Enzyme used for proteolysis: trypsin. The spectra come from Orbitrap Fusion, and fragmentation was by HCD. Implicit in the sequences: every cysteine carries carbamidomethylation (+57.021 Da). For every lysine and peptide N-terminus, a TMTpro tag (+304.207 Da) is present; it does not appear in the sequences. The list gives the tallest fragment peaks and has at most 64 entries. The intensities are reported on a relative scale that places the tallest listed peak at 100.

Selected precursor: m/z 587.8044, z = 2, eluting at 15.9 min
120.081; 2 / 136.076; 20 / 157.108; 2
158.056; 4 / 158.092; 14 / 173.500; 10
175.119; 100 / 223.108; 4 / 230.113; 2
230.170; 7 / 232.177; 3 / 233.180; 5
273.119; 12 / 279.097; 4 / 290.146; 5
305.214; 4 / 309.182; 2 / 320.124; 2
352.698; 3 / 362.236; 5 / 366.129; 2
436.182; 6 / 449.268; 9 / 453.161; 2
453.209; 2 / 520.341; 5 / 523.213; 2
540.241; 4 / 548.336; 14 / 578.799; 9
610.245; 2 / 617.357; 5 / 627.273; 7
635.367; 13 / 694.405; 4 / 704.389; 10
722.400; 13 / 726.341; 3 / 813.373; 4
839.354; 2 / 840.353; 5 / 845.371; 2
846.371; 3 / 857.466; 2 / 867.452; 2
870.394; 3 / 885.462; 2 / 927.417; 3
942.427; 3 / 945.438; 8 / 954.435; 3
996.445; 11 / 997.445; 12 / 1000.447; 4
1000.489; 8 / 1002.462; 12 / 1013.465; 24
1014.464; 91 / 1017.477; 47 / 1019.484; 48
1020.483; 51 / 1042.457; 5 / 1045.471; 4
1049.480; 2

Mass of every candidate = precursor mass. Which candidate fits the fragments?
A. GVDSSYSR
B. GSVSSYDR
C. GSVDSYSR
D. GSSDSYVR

Which one? B, GSVSSYDR.

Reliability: 99%
Explained peaks: 175.119 is y1; 136.076 is Imm-Y; 548.336 is b3; 158.092 is y1-NH3; 722.400 is b5; 635.367 is b4; 273.119 is y2-NH3; 704.389 is b5-H2O; 449.268 is b2; 578.799 is parent-H2O(2+); 1000.489 is b7; 627.273 is y5; 436.182 is y3-NH3; 617.357 is b4-H2O; 290.146 is y2; 362.236 is b1; 520.341 is a3; 279.097 is YD internal; 305.214 is intact tag; 694.405 is a5; 813.373 is y7; 540.241 is y4; 726.341 is y6; 157.108 is y1-H2O; 885.462 is b6; 523.213 is y4-NH3; 453.161 is SSYD internal; 453.209 is y3; 867.452 is b6-H2O; 857.466 is a6; 610.245 is y5-NH3; 366.129 is SYD internal